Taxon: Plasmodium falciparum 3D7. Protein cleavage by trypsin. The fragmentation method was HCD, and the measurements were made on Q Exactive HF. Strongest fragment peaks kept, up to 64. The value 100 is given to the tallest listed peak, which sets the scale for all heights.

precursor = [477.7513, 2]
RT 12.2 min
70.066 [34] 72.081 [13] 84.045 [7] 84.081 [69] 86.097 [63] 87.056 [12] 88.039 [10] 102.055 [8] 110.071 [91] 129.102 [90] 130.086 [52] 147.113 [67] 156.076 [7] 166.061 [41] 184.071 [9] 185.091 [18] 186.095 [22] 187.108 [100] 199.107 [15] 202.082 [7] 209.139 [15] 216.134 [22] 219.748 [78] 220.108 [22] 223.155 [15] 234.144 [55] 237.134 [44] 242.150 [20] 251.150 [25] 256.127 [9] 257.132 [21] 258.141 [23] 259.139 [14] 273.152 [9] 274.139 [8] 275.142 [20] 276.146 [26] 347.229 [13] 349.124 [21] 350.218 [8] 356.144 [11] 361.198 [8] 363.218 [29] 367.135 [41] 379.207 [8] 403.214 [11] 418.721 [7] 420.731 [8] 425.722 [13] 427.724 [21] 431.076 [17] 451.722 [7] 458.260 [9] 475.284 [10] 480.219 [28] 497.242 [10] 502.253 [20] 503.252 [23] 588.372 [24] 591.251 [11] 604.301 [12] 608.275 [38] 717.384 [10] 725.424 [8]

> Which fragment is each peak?
imm. H: 110.071
y1-H2O: 129.102
imm. K-NH3: 84.081
y1: 147.113
imm. L/I: 86.097
y2: 234.144
y1-NH3: 130.086
b3: 367.135
b5: 608.275
y6++: 363.218
b4: 480.219
y5: 588.372
y2-H2O: 216.134
b3-H2O: 349.124
y3: 347.229
a1: 87.056
b5-NH3: 591.251
imm. D: 88.039
y4: 475.284
y4-NH3: 458.260
int(HLQ): 379.207
y7++: 420.731
y6: 725.424
imm. Q-NH3: 84.045
a2: 202.082

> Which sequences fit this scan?
NDHLQISK, 90%

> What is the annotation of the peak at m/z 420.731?
The annotation at m/z 420.731 is y7++, which stands for the last 7 residues (DHLQISK), charge 2+.

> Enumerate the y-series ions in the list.
y1, y2, y3, y4, y5, y6 and y7.

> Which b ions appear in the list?
b3, b4 and b5.

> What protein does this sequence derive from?
Tetratricopeptide repeat protein, putative (PF3D7_1241900, Q8I510), residues 143 to 150.